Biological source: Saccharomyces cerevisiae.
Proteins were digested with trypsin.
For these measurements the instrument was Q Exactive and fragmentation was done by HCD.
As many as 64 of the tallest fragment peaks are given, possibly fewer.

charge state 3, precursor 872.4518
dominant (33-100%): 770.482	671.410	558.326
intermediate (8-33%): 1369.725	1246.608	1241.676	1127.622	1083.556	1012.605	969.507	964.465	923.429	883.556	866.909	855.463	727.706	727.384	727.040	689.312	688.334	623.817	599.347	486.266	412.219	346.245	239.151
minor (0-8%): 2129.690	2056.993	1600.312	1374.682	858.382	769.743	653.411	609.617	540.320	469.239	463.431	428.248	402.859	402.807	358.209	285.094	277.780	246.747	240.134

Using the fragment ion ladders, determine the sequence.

Given a precursor m/z of 872.4518 and a charge of 3+, the neutral mass equals 2614.334 Da.

y series, C-terminal end first, starting from the mass of water plus a proton (19.018):
y 346.245: +327.227 = a gap, not read here
y 558.326: +212.081 = a gap, perhaps D + P
y 671.410: +113.084 = L/I
y 770.482: +99.072 = V
y 883.556: +113.074 = L/I
y 1012.605: +129.049 = E
y 1127.622: +115.017 = D
y 1241.676: +114.054 = N
y 1369.725: +128.049 = Q
Whole peptide (MH+) minus the last y ion: 1245.62 = a gap, not read here

b ladder, read from the N-terminal end, beginning with a proton (1.007):
b 358.209: +357.202 = a gap, not read here
b 486.266: +128.057 = Q
b 599.347: +113.081 = L/I
b 855.463: +256.116 = a mass that would fit Q + Q
b 969.507: +114.044 = N
b 1083.556: +114.049 = N
b 1246.608: +163.052 = Y
b 1374.682: +128.074 = Q

Combined: [357.202 Da]QL[256.116 Da]NNYQNDELVL[212.081 Da][327.227 Da]. These steps give only the mass of each gap. Mass does not tell L from I, so L stands for either.

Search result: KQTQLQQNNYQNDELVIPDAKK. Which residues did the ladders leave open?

- KQT: calculated 357.201, observed 357.202
- QQ: calculated 256.117, observed 256.116
- PD: calculated 212.080, observed 212.081
- AKK: calculated 327.227, observed 327.227
Calculated mass 2614.335 Da; observed 2614.334 Da.

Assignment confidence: 99%
Fragment ions: [(346.245, "y3 +AKK"), (558.326, "y5 +PD"), (671.410, "y6 +I"), (770.482, "y7 +V"), (883.556, "y8 +L"), (1012.605, "y9 +E"), (1127.622, "y10 +D"), (1241.676, "y11 +N"), (1369.725, "y12 +Q"), (358.209, "b3 +KQT"), (486.266, "b4 +Q"), (599.347, "b5 +L"), (855.463, "b7 +QQ"), (969.507, "b8 +N"), (1083.556, "b9 +N"), (1246.608, "b10 +Y"), (623.817, "b10 2+"), (1374.682, "b11 +Q"), (866.909, "b14 2+ +NDE"), (923.429, "b15 2+ +L"), (540.320, "y5-H2O"), (653.411, "y6-H2O"), (239.151, "b2-H2O"), (240.134, "b2-NH3"), (469.239, "b4-NH3"), (858.382, "b14-NH3 2+"), (964.465, "b16-NH3 2+"), (412.219, "int PDAK")]